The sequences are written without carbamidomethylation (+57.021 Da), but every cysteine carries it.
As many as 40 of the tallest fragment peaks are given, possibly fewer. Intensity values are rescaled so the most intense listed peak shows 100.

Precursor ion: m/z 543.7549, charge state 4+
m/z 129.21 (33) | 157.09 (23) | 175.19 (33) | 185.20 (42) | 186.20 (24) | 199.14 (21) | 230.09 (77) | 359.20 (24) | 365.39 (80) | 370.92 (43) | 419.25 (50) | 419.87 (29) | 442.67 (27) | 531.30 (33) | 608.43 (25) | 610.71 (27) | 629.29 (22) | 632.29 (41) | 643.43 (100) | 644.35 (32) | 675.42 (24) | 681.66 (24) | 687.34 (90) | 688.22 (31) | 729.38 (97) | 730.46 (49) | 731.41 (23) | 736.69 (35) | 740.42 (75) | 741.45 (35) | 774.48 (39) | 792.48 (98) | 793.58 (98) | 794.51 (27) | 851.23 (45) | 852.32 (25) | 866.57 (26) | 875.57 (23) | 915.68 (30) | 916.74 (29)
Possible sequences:
  INNEDNSQFKDHPTLNER at M+1 [good]
  KLMDQIHDHLEMPELS[Phospho]R [speculative]
The fragments do not clearly separate these candidates.
PTMs: none
Calculated monoisotopic mass: 2170.0039 Da
Matched intensity: 36%
Cleavages seen: 10 of 17
Neutral mass: 2170.990 Da (M+1 peak)
Peaks accounted for, taking the likeliest candidate: y6 at 729.38, y6(2+) at 365.39, y6 iso1 at 730.46, y14(2+) at 851.23, y9(3+) at 370.92, y5 at 632.29, y12(2+) at 736.69, y1 at 175.19, y4 at 531.30, y15(2+) at 915.68, y10(3+) at 419.87, y15(3+) at 610.71, y7 at 866.57, y1-H2O at 157.09, y10(2+) at 629.29

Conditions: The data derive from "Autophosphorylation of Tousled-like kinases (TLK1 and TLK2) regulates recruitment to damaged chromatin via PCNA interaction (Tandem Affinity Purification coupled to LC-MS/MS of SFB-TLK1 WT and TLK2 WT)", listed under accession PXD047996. The biological source of the sample is Homo sapiens. The mass spectrometer was Orbitrap Fusion. Fragment tolerance: 0.5 m/z.